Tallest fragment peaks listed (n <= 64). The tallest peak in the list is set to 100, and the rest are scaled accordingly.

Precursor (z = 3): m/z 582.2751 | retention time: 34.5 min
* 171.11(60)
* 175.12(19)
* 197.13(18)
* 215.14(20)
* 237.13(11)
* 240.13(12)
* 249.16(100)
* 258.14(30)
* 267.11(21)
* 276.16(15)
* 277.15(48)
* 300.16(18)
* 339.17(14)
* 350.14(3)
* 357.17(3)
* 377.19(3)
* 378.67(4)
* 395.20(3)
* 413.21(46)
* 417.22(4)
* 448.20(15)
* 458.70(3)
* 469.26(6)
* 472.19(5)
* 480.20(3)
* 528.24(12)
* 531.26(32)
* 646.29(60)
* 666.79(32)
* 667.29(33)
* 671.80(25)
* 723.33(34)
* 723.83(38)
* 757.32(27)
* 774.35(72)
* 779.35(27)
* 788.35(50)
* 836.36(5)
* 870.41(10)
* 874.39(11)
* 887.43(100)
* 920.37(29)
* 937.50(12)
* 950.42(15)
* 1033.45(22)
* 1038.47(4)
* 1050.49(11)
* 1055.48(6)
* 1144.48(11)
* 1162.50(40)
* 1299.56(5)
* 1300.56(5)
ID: GLELNYC[Carbamidomethyl]RNPDHEK 99%
Modified residues: carbamidomethylation on C7; Explained intensity: 31%; Cleavages seen: 7 of 13; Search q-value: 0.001; Protein match: Plasminogen (LOC106571394, A0A1S3MAB2); Taxon: Salmo salar; Order not shown by the fragments: G1-L2, N5-Y6, C7-P10, E13-K14
Assignments: 276.16 is y2+, 413.21 is y3+, 528.24 is y4+, 1055.48 is y8+, 666.79 is y10++, 723.33 is y11++, 171.11 is b2+, 300.16 is b3+, 258.14 is y2-H2O+, 395.20 is y3-H2O+, 779.35 is y12-NH3++, 339.17 is int. ELN-H2O, 357.17 is int. ELN, 480.20 is int. YC[Carbamidomethyl]R, 667.29 is y10++ isotope, 723.83 is y11++ isotope

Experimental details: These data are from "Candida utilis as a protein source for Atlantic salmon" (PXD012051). Derived from Salmo salar. Atlantic salmon were fed a fishmeal control diet or diets with soybean meal and/or Candida utilis yeast to study distal intestine responses and plasma proteome changes. Plasma from four fish per diet (fishmeal, soybean meal, soybean meal plus 200 g/kg C. utilis, fishmeal plus 200 g/kg C. utilis) was sampled after 30 days of feeding and analysed by label-free proteomics. Sample details: material: blood plasma. Digested with trypsin. Instrument used: Q Exactive.